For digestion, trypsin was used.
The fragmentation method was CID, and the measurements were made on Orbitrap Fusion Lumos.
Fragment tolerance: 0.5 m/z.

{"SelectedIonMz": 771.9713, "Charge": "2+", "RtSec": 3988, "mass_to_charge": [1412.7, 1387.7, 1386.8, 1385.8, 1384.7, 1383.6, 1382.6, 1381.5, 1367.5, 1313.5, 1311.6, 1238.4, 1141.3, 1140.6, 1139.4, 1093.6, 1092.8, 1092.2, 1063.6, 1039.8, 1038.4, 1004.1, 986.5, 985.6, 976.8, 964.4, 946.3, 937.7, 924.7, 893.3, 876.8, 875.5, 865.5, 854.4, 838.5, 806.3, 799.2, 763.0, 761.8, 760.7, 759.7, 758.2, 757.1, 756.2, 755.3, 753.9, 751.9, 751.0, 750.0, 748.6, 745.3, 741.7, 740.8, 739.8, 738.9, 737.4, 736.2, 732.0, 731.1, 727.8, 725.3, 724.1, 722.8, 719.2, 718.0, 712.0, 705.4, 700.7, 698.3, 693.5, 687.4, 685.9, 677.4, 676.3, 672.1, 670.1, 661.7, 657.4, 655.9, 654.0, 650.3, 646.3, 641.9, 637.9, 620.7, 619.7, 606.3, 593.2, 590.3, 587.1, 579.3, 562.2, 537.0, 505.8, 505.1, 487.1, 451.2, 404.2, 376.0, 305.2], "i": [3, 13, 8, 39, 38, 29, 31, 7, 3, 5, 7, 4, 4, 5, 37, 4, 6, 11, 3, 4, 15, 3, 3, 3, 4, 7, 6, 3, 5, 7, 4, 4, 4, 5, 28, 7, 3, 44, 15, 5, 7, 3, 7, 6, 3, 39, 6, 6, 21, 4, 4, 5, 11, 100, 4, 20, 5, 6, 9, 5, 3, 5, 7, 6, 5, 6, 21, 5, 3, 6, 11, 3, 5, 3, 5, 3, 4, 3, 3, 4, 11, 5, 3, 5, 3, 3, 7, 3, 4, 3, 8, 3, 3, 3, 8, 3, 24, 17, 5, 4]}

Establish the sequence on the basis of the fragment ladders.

The 2+ precursor at m/z 771.9713 corresponds to a neutral mass of 1541.928 Da.

y ions, from the C-terminus, starting at water plus a proton (19.018):
y1 451.2: +432.2 = K(+304.21)
y2 579.3: +128.1 = Q
y3 650.3: +71.0 = A
y4 737.4: +87.1 = S
y5 838.5: +101.1 = T
y7 1038.4: +199.9 = possibly A + E, or C + P, or L/I + S, or T + V (order not shown)
y8 1139.4: +101.0 = T
Mass difference, last y ion to MH+: 403.5 = V with the terminal +304.21

The b series goes from the N-terminus, and its starting value is a proton (1.007):
b1 404.2: +403.2 = V with the terminal +304.21
b2 505.1: +100.9 = T
b3 606.3: +101.2 = T
b4 705.4: +99.1 = V
b5 806.3: +100.9 = T
b6 893.3: +87.0 = S
b7 964.4: +71.1 = A
Last b ion to whole peptide (MH+, less water): 560.5 = possibly K(+304.21) + Q (order not shown)

The spectrum is assigned to [TMTpro]-VTTVTSAQK[TMTpro], calculated mass 1541.927 Da.

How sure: 99%
Matched peaks:
404.2 b(1)
451.2 y(1)
487.1 b(2)-H2O
505.1 b(2)
562.2 y(2)-NH3
579.3 y(2)
606.3 b(3)
650.3 y(3)
687.4 b(4)-H2O
705.4 b(4)
737.4 y(4)
763.0 parent-H2O 2+
806.3 b(5)
838.5 y(5)
875.5 b(6)-H2O
893.3 b(6)
946.3 b(7)-H2O
964.4 b(7)
1038.4 y(7)
1139.4 y(8)
1140.6 y(8) iso1